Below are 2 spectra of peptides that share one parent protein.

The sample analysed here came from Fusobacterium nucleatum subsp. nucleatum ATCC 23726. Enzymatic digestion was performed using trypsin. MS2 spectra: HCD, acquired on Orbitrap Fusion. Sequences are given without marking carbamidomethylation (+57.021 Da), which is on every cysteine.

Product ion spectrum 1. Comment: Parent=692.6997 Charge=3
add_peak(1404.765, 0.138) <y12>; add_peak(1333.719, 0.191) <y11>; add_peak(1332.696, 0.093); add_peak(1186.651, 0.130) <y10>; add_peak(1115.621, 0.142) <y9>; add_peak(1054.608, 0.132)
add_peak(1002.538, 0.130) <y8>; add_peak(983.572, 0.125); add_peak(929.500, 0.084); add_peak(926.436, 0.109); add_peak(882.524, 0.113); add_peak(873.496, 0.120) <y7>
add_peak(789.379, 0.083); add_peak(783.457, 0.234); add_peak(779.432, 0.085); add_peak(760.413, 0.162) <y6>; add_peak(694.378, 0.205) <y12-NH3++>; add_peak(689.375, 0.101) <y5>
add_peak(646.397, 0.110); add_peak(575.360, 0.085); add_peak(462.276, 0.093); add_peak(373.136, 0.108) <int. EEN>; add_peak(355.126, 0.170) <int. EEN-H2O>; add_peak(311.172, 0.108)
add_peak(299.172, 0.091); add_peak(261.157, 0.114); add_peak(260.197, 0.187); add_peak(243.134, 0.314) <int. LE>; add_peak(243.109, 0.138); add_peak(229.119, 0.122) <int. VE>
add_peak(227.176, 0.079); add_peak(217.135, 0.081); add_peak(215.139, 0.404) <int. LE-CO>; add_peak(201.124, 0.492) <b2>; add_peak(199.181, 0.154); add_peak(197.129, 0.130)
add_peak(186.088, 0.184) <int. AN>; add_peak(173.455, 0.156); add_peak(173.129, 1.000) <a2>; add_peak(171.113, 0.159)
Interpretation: TVEENVAFALEIANWNKK (confident, 98%)
Probably mixed in: IGQGIEFDYATVHAIMAIK (3+, m/z 693.03): 171.113: b2, 260.197: y2, 299.172: b3, 462.276: y4, 575.360: y5, 646.397: y6, 783.457: y7, 882.524: y8, 983.572: y9, 1054.608: y10, 1332.696: y12

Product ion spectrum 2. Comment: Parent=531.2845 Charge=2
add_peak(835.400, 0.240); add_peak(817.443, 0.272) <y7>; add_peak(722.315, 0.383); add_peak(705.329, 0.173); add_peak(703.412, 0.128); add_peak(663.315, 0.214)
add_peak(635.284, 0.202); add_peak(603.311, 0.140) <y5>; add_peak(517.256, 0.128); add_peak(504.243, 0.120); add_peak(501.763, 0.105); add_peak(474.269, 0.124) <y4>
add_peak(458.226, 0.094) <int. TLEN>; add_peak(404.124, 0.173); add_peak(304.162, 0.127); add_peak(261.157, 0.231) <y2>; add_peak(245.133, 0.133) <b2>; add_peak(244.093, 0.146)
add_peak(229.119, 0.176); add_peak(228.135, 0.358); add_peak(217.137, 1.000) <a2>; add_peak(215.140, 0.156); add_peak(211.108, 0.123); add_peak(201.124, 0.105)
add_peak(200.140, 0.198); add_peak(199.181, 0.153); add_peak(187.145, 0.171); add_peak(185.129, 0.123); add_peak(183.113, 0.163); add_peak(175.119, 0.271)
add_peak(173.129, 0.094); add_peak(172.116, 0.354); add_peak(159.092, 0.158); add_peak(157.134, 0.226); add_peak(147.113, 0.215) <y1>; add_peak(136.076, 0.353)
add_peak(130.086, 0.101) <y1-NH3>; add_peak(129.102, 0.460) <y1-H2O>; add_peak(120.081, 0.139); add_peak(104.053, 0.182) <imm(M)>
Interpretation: MITLENVNK (confident, 99%)
Probably mixed in: LNLSMAEER (2+, m/z 531.77): 175.119: y1, 228.135: b2, 304.162: y2, 504.243: y4, 635.284: y5, 722.315: y6, 835.400: y7

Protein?
Methionine import ATP-binding protein MetN (metN, Q8RFN2).

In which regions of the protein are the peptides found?
MITLENVNK (1-9), TVEENVAFALEIANWNKK (95-112).

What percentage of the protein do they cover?
Covered: 27 of 335 residues = 8%.